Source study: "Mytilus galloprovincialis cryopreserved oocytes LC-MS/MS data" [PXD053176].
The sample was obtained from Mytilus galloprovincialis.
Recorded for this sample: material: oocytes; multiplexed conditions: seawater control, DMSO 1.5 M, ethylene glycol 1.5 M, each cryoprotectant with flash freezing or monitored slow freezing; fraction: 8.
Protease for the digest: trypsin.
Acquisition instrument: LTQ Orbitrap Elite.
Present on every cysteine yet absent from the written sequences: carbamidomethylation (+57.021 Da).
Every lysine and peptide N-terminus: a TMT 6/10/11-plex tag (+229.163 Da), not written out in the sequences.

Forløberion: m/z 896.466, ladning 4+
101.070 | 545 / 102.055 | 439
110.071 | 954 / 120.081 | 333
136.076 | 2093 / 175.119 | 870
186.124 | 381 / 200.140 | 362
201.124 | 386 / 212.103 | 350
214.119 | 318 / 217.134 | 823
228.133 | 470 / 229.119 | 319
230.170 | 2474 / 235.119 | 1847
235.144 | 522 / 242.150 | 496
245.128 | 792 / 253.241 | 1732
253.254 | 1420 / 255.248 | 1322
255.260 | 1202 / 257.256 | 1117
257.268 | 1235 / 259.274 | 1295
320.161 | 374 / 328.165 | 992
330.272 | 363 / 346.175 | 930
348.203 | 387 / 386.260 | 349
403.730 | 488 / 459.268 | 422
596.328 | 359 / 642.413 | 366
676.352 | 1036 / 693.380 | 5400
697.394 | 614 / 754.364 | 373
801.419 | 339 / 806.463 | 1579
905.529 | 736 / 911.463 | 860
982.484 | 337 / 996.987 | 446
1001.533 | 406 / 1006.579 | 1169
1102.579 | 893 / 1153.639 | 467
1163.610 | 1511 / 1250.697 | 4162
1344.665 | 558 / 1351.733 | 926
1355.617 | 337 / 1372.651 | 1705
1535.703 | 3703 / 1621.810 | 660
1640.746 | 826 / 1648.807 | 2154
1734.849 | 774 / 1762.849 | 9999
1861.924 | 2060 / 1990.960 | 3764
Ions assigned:
m/z 175.12: y1 +R
m/z 459.27: y4 +LNG
m/z 596.33: y5 +H
m/z 693.38: y6 +P
m/z 806.46: y7 +I
m/z 403.73: y7++
m/z 905.53: y8 +V
m/z 1006.58: y9 +T
m/z 1153.64: y10 +F
m/z 1250.70: y11 +P
m/z 1351.73: y12 +T
m/z 1372.65: b9
m/z 1535.70: b10 +Y
m/z 1648.81: b11 +L
m/z 1762.85: b12 +N
m/z 1861.92: b13 +V
m/z 1990.96: b14 +E
m/z 676.35: y6-NH3
m/z 911.46: b5-NH3
m/z 1355.62: b9-NH3
m/z 1344.67: a9
m/z 1734.85: a12
m/z 186.12: internal NV-CO
m/z 200.14: internal LN-CO
m/z 201.12: internal TV
m/z 214.12: internal NV
m/z 217.13: internal PF-CO
m/z 228.13: internal LN
m/z 229.12: internal VE
m/z 235.12: internal PH
m/z 242.15: internal LQ
m/z 245.13: internal PF
m/z 328.17: internal TPF-H2O
m/z 346.18: internal TPF
m/z 348.20: internal IPH
m/z 101.07: imm. Q
m/z 102.06: imm. E
m/z 110.07: imm. H
m/z 120.08: imm. F
m/z 136.08: imm. Y
m/z 230.17: intact tag
Best match: FTMYRPESMYLNVELQTPFTVIPHLNGR (confidence 0.99)
Mods: only the fixed ones
Calculated monoisotopic mass: 3581.8366 Da
Intensity explained: 77%
Backbone bonds with an ion: 16 of 27
Taxon: Mytilus galloprovincialis